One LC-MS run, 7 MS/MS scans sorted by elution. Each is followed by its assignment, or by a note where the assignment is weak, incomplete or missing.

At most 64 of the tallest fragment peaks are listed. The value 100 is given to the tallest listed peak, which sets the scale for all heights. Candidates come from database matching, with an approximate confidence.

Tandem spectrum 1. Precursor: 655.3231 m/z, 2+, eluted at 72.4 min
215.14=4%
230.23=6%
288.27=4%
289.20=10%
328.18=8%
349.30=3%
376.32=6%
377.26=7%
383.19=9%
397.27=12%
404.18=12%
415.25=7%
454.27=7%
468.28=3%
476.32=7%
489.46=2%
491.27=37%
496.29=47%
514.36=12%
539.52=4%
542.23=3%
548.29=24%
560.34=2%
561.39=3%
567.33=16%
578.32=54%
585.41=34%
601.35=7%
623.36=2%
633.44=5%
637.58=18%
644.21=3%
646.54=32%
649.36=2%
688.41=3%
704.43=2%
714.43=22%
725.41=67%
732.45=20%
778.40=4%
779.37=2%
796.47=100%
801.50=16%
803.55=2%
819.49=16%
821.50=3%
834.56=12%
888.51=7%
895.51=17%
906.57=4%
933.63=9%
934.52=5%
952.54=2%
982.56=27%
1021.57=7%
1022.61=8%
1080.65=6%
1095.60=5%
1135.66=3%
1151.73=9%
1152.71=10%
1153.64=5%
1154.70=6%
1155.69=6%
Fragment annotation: none made
Best match: none found

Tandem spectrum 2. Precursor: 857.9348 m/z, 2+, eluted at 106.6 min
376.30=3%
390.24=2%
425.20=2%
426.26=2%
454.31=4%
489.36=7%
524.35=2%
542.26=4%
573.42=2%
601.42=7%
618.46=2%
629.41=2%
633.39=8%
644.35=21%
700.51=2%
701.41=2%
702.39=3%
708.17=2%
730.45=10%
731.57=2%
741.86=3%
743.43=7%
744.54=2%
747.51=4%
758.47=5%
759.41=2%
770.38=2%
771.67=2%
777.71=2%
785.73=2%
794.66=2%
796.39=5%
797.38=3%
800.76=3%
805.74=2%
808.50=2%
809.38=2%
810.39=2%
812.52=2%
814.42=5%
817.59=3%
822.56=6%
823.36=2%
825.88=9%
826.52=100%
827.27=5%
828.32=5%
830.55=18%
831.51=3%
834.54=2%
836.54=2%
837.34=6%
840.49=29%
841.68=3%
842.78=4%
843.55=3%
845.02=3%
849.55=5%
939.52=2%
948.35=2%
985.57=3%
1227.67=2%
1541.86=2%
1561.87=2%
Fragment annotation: none made
Best match: no reliable match

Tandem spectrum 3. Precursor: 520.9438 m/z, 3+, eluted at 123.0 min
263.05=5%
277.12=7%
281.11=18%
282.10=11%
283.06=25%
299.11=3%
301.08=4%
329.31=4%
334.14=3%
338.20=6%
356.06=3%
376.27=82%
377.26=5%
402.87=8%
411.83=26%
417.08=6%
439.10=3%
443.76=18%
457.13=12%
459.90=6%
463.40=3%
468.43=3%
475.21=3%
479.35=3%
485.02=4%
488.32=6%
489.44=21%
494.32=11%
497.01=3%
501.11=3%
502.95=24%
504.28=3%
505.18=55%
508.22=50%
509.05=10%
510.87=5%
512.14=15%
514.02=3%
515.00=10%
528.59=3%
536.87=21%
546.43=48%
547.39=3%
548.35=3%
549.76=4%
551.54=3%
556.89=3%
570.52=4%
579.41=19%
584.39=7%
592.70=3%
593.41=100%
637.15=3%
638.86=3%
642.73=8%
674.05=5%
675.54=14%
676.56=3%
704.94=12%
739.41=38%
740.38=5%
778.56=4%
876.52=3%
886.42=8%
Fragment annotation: none made
Best match: no reliable match

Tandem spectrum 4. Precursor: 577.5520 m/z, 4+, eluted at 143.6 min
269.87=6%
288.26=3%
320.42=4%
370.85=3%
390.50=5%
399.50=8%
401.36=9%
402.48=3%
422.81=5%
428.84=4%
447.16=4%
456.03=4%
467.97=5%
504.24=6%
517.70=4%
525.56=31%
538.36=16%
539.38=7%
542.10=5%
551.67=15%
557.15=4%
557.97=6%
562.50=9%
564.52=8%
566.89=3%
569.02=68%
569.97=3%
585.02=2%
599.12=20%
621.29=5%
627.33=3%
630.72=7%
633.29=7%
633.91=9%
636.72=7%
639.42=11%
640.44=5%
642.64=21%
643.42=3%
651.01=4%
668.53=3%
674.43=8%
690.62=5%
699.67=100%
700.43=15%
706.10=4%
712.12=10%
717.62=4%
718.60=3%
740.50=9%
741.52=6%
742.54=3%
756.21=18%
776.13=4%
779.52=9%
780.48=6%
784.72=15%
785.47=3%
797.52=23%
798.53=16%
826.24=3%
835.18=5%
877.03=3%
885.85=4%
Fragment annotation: none made
Best match: no confident match

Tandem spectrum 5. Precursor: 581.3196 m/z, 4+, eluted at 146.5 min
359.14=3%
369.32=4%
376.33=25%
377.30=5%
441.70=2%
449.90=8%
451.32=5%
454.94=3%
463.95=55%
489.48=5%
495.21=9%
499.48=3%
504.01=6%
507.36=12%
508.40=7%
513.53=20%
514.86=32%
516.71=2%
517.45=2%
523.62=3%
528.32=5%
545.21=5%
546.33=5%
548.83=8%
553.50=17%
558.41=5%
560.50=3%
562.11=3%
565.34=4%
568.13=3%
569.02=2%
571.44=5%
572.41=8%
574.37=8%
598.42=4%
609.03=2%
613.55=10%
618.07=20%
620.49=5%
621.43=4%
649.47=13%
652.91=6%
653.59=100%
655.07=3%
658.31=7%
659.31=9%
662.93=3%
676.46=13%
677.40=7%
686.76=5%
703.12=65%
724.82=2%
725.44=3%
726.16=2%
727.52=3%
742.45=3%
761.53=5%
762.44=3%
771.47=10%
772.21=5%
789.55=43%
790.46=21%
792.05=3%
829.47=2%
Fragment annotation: none made
Best match: not identified

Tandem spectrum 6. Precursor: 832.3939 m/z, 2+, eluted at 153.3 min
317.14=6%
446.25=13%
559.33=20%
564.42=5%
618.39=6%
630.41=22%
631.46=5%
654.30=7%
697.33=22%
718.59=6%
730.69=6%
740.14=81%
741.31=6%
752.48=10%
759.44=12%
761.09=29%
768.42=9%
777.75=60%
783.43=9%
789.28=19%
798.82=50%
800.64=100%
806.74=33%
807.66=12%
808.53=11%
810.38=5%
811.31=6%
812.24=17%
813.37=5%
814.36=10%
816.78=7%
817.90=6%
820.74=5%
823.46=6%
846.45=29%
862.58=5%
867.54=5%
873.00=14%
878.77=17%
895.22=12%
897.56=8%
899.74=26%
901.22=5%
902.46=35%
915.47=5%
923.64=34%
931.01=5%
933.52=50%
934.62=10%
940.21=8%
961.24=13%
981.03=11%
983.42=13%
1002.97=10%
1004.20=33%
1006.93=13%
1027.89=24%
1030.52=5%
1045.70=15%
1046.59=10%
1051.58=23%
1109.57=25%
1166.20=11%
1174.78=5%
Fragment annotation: none made
Best match: not identified

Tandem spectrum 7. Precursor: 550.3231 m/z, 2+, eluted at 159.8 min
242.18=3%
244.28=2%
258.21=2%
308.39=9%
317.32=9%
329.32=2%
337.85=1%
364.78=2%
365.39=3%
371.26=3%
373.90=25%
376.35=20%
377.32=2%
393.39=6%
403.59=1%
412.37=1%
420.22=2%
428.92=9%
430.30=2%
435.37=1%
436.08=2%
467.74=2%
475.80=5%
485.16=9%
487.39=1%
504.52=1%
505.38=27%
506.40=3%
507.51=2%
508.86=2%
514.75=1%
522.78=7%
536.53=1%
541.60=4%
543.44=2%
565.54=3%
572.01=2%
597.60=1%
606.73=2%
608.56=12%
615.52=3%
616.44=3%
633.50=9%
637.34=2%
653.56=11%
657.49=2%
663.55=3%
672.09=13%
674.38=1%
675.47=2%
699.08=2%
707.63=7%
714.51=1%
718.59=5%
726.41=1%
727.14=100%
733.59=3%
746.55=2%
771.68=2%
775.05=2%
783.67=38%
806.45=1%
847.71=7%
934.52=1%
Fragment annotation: none made
Best match: not identified

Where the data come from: Sample from Homo sapiens. Sample conditions: run type: fraction series; strain: Jurkat; material: cells; health: T-cell acute lymphoblastic leukemia cell line; time: 4 hours; tmt channels: vehicle (DMSO) x3, ALV1 1 µM, ALV2 1 µM; fraction: 15. Digestion: trypsin. Acquisition details: instrument Orbitrap Fusion Lumos, fragmentation CID. Expect fragment mass errors of up to 0.5 m/z.